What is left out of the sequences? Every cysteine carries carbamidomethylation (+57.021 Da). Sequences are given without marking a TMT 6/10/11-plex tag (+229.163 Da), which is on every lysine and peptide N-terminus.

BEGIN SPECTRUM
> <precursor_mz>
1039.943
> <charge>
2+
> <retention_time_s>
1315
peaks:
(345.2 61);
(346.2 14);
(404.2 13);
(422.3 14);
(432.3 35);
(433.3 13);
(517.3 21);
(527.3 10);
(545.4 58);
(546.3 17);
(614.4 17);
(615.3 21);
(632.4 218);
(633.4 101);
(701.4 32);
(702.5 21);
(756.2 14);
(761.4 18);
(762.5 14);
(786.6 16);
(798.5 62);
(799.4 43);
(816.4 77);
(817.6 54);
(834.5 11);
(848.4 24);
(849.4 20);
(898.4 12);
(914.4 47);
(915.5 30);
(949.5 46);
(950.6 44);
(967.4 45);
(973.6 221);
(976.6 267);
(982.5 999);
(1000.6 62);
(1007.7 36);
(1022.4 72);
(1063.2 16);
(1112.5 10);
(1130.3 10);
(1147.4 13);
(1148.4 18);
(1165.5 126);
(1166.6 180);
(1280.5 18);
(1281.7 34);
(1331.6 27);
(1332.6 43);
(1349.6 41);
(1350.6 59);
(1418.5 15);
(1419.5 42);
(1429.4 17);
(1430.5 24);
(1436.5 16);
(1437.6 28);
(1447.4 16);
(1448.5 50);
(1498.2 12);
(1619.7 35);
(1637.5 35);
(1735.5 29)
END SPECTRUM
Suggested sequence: DSIS[+79.9663]SDSETSEPLSCR
Certainty: 0.85
Alternative assignments: DS[+79.9663]ISSDSETSEPLSCR (0.15)
The fragments leave the site open.
Elemental formula: C76[13C]4H133N21[15N]O38PS
Matched intensity: 34%
Cleavages seen: 10 of 15
Protein: Lysine-specific demethylase 4A (KDM4A, O75164)
Organism: Homo sapiens
Precursor neutral mass: 2077.871 Da
Stretches of unproven order: S4-S5, S7-E8, P12-L13, S14-R16
Peak labels for the leading candidate:
mz,ion
345.2,b(1)
422.3,y(3)
432.3,b(2)
433.3,b(2) isotope
545.4,b(3)
546.3,b(3) isotope
614.4,b(4)-H3PO4
615.3,y(5)-NH3
632.4,y(5)
633.4,y(5) isotope
701.4,b(5)-H3PO4
761.4,y(6)
799.4,b(5)
816.4,b(6)-H3PO4
848.4,y(7)
914.4,b(6)
915.5,b(6) isotope
949.5,y(8)
973.6,a(7)
1112.5,b(8)-H2O
1165.5,y(10)
1350.6,y(12)-NH3

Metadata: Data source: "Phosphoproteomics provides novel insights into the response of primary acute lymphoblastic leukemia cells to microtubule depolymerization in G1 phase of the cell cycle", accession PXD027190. The specimen is from Homo sapiens. Recorded for this sample: strain: ALL-5 primary acute lymphoblastic leukemia cells; material: cells (G1 phase, elutriated); health: acute lymphoblastic leukemia; medium: Iscove's Modified Dulbecco's Medium with supplements; extract: phosphopeptide enriched (TiO2 and Fe-NTA). Cleaved with trypsin. MS instrument: Orbitrap Fusion Lumos. Low-resolution MS/MS; allow 0.5 m/z on fragment masses.